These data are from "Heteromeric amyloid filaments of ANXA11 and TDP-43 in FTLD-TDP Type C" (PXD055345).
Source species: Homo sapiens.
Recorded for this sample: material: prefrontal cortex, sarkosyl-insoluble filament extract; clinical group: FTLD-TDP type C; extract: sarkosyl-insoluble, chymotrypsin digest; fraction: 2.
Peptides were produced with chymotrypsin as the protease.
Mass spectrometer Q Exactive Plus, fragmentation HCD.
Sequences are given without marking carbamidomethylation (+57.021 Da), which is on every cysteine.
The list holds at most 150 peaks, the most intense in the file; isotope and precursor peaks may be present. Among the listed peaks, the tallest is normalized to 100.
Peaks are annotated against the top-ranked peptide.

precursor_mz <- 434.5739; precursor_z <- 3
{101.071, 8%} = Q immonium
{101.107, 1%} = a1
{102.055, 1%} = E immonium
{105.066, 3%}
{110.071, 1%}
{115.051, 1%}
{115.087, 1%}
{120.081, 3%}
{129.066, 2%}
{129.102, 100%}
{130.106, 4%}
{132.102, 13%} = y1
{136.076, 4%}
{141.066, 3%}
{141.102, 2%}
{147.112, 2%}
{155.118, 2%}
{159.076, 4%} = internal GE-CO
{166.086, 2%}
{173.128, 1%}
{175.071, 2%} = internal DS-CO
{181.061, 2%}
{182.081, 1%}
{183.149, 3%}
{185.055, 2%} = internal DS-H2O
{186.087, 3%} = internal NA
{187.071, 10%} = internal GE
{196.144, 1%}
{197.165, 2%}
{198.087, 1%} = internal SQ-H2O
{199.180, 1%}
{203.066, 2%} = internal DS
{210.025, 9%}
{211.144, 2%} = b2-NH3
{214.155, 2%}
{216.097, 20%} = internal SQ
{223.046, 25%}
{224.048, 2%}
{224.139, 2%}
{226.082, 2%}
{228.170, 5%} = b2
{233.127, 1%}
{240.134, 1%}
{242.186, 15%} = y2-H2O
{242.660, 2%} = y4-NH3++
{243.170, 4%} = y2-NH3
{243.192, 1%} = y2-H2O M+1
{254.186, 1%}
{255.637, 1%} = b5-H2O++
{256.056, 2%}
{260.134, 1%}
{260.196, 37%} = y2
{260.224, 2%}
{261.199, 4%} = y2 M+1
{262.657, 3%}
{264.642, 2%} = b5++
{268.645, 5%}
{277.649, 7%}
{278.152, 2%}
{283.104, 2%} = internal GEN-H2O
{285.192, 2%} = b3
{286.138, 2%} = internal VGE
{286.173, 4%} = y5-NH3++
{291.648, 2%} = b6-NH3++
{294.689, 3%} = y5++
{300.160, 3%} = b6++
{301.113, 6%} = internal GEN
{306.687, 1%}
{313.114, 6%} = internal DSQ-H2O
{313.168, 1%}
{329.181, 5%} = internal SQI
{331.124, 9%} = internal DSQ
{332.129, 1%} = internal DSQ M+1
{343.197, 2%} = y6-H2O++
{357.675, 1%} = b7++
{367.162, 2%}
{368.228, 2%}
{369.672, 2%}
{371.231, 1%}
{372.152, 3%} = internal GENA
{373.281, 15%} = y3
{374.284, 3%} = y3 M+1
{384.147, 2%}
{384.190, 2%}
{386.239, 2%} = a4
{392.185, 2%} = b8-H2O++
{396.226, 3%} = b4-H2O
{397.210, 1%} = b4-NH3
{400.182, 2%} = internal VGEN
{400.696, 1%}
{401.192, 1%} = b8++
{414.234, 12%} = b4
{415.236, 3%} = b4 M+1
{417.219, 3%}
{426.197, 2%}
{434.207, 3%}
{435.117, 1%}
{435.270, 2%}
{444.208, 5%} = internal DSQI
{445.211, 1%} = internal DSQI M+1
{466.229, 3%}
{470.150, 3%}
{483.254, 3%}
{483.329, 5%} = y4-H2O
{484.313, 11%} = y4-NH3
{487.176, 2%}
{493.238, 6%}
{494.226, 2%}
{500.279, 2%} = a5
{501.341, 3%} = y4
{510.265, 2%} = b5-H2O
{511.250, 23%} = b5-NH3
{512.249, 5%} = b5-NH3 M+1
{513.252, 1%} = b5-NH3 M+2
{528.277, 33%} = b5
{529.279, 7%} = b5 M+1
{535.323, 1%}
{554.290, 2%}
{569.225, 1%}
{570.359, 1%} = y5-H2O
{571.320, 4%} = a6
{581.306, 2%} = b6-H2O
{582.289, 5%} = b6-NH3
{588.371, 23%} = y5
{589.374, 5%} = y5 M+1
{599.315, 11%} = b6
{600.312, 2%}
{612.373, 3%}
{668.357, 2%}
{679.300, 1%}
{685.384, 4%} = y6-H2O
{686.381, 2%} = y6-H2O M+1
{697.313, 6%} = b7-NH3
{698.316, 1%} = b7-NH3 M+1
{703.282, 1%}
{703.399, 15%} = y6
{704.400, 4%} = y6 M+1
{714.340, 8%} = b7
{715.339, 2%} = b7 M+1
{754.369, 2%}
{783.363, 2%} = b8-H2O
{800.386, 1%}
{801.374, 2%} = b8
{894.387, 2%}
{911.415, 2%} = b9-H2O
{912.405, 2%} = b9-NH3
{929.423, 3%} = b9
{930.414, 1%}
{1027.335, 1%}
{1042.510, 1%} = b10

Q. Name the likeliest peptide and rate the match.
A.
1. KVGENADSQIKL - confident

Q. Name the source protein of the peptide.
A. Histone H1.0 (H1-0, P07305), residues 59 to 70.

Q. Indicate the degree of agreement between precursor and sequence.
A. The calculated m/z equals 434.5735; accordingly, the error equals +0.9 ppm.

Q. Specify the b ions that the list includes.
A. b2, b3, b4, b5, b6, b7, b8, b9 and b10.